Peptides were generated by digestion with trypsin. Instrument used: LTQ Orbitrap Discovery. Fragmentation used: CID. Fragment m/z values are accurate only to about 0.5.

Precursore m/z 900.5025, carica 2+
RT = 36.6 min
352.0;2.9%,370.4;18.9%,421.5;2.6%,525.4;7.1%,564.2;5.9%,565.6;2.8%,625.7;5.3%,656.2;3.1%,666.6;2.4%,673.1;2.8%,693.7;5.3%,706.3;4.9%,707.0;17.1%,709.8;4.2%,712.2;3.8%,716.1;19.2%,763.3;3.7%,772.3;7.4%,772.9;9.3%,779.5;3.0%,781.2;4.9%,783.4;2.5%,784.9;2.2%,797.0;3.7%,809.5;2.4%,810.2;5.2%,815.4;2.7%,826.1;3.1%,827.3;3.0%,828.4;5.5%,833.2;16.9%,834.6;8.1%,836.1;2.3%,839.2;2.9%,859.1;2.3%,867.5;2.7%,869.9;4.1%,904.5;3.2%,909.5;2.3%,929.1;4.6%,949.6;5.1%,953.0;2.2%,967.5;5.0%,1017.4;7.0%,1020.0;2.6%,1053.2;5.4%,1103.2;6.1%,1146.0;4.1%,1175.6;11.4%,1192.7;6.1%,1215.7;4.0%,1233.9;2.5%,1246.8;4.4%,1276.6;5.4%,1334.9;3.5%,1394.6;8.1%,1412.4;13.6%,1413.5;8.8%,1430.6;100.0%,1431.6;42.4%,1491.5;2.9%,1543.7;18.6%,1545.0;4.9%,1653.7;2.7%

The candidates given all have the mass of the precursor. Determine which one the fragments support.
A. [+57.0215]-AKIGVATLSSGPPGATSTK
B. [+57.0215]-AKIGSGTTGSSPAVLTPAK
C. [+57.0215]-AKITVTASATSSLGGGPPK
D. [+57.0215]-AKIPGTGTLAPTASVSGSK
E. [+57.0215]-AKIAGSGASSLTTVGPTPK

Best fit: D
A count of matched b and y ions gives 10 for A, 9 for B, 13 for C, 18 for D and 9 for E.

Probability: 0.85
Fragment ions: b3 = 370.4; y6 = 564.2; y16-18(2+) = 707.0; y16(2+) = 716.1; y17(2+) = 772.3; b8 = 783.4; y9-18 = 815.4; y9 = 833.2; y10 = 904.5; b10-18 = 949.6; b10 = 967.5; y11 = 1017.4; y13 = 1175.6; y14 = 1276.6; y16 = 1430.6; y16 isotope = 1431.6; y17 = 1543.7